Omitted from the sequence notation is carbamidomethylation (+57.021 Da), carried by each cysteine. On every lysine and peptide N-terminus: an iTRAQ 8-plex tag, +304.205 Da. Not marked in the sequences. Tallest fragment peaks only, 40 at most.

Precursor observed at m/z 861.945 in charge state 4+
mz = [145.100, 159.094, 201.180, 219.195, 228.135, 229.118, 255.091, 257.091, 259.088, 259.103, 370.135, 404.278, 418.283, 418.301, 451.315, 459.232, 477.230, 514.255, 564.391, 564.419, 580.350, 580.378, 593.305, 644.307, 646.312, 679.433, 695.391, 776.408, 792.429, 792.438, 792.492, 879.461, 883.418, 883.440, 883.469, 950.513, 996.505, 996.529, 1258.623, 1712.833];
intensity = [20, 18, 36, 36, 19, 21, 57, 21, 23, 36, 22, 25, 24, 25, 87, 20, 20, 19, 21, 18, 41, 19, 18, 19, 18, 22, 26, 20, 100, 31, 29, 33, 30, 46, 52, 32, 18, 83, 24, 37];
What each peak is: 451.315 [y(1) +K]; 580.350 [y(2) +E]; 695.391 [y(3) +D]; 792.438 [y(4) +P]; 879.461 [y(5) +S]; 950.513 [y(6) +A]; 883.440 [b(5)]; 996.529 [b(6) +I]; 1258.623 [b(8) +FD]; 477.230 [int. SEIF]
Ranking:
- FSQSEIFDQLNVGVVLDEGLASPDEK (90%)
Matched intensity: 34%
Backbone bonds with an ion: 9 of 25
Residues whose order the peaks leave open: F1-E5, F7-D8, Q9-L20

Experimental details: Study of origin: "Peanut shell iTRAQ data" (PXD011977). The biological source of the sample is Arachis hypogaea. Protease: trypsin. The instrument used was TripleTOF 5600.